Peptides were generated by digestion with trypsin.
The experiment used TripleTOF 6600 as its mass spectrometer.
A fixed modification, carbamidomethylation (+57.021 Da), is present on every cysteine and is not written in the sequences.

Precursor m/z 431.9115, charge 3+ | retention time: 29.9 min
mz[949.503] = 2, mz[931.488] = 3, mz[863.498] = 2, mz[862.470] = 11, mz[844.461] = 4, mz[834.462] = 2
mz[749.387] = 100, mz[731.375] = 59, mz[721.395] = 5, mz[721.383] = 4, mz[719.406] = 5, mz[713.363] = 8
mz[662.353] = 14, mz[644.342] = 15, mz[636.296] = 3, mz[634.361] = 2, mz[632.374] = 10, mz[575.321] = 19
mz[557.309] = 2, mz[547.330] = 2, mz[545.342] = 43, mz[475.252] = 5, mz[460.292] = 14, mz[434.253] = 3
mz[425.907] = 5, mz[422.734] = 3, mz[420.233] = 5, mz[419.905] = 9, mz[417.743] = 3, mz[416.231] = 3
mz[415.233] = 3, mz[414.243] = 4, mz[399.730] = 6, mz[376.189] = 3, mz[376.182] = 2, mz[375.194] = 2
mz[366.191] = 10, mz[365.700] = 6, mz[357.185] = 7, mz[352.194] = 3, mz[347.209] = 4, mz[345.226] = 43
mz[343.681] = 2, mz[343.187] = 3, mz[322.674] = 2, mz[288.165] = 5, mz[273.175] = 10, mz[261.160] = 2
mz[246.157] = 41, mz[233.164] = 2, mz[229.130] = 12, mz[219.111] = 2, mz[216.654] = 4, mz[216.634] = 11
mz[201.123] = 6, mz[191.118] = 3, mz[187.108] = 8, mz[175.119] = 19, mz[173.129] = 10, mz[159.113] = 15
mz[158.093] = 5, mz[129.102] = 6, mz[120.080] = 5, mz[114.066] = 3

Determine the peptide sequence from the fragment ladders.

The neutral mass calculated from the precursor m/z 431.9115 and charge 3+ is 1292.713 Da.

y series from the C-terminal end, starting value H2O + H+ (19.018):
y1 175.119: +156.101 = R
y2 246.157: +71.038 = A
y3 345.226: +99.069 = V
y5 545.342: +200.116 = possibly L/I + S, or T + V
y6 632.374: +87.032 = S
y7 719.406: +87.032 = S
From the last y ion to the whole peptide (MH+): 574.31 = a stretch that the mass alone does not identify

Take a proton (1.007) as the start and read the b series from the N-terminus:
b ion 347.209: +346.202 = a stretch that the mass alone does not identify
b ion 460.292: +113.083 = L/I
b ion 575.321: +115.029 = D
b ion 662.353: +87.032 = S
b ion 749.387: +87.034 = S
b ion 862.470: +113.083 = L/I
b ion 949.503: +87.033 = S
What remains between the final b ion and the whole peptide (MH+, less water)? 326.21 = a stretch that the mass alone does not identify

So far the sequence reads (346.202 Da)LDSSLSVAR, with masses in place of the unread parts. I and L are not distinguished.

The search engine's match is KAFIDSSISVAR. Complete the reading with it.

KAF weighs 346.200, for the gap of 346.202.
The whole peptide comes to 1292.709 Da, against 1292.713 measured.

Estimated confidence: very high, 99%
Peak assignments: 120.080 is imm(F) | 158.093 is y1-NH3 | 159.113 is internal SV-CO | 173.129 is internal SI-CO | 175.119 is y1 | 187.108 is internal SV | 191.118 is internal AF-CO | 201.123 is internal SI | 216.634 is y4^2 | 219.111 is internal AF | 229.130 is y2-NH3 | 233.164 is internal FI-CO | 246.157 is y2 | 261.160 is internal FI | 273.175 is y5^2 | 288.165 is b5^2 | 322.674 is b6-H2O^2 | 345.226 is y3 | 347.209 is b3 | 366.191 is b7-H2O^2 | 375.194 is b7^2 | 376.189 is internal FID | 414.243 is y4-H2O | 415.233 is y4-NH3 | 422.734 is b8-H2O^2 | 425.907 is precursor-H2O^3 | 460.292 is b4 | 475.252 is b9^2 | 545.342 is y5 | 547.330 is a5 | 557.309 is b5-H2O | 575.321 is b5 | 632.374 is y6 | 634.361 is a6 | 644.342 is b6-H2O | 662.353 is b6 | 719.406 is y7 | 721.395 is a7 | 731.375 is b7-H2O | 749.387 is b7 | 844.461 is b8-H2O | 862.470 is b8 | 931.488 is b9-H2O | 949.503 is b9